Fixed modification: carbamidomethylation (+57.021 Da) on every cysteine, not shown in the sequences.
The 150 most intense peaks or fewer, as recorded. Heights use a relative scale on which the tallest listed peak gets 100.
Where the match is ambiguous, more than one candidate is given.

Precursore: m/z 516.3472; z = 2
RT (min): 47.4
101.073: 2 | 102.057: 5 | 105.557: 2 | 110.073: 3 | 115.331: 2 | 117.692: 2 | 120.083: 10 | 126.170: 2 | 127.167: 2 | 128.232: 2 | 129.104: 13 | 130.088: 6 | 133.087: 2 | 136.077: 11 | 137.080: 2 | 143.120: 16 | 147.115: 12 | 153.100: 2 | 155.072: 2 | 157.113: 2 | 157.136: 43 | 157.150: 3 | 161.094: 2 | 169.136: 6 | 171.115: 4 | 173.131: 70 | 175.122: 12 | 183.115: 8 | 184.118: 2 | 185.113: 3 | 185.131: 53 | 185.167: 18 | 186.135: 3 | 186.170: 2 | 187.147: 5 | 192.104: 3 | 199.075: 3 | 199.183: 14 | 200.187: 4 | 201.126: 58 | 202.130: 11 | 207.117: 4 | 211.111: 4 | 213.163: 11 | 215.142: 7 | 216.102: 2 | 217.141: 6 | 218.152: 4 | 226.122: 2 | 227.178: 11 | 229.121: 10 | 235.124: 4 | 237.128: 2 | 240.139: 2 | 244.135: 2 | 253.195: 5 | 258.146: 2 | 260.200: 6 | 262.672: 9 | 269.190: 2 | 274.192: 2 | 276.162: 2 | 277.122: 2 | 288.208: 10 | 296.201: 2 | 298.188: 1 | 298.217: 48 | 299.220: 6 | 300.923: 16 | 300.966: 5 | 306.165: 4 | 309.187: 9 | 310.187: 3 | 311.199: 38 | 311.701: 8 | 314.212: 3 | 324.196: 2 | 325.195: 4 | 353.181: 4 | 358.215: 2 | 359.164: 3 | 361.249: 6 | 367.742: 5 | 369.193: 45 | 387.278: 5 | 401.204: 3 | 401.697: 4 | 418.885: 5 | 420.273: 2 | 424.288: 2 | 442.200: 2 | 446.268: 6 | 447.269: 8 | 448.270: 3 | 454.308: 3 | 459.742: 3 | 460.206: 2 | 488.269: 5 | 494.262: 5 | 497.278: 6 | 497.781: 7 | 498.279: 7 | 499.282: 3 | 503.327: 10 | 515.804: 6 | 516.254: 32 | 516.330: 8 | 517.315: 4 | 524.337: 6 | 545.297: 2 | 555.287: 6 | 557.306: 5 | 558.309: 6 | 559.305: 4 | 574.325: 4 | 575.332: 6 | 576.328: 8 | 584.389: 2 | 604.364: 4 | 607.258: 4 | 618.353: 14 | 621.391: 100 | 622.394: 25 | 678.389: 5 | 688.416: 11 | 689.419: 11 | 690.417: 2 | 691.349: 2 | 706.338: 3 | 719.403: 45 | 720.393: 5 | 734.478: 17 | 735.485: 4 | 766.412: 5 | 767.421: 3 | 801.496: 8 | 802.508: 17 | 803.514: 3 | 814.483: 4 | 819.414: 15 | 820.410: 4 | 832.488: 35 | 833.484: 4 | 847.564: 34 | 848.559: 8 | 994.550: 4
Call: AILLPHVIR
Chance of being right: 99%
PTMs: none
Intensity explained: 33%
Backbone bonds with an ion: 7 of 8
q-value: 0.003
Measured neutral mass: 1030.680 Da
Termini: one end was not made by the enzyme
Annotated peaks: 110.07 [imm(H)]; 157.14 [a2]; 175.12 [y1]; 185.13 [b2]; 186.14 [b2 iso1]; 262.67 [y4²⁺]; 288.21 [y2]; 298.22 [b3]; 299.22 [b3 iso1]; 311.20 [y5²⁺]; 311.70 [y5²⁺ iso1]; 367.74 [y6²⁺]; 387.28 [y3]; 424.29 [y7²⁺]; 524.34 [y4]; 604.36 [y5-NH3]; 621.39 [y5]; 622.39 [y5 iso1]; 734.48 [y6]; 735.49 [y6 iso1]; 847.56 [y7]

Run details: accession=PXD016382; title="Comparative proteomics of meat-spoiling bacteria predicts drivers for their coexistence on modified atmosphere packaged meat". Recorded for this sample: material: bacterial cells; medium: meat simulation medium; time: exponential growth phase. Protease for the digest: trypsin. Instrument = Q Exactive HF-X; fragmentation = HCD.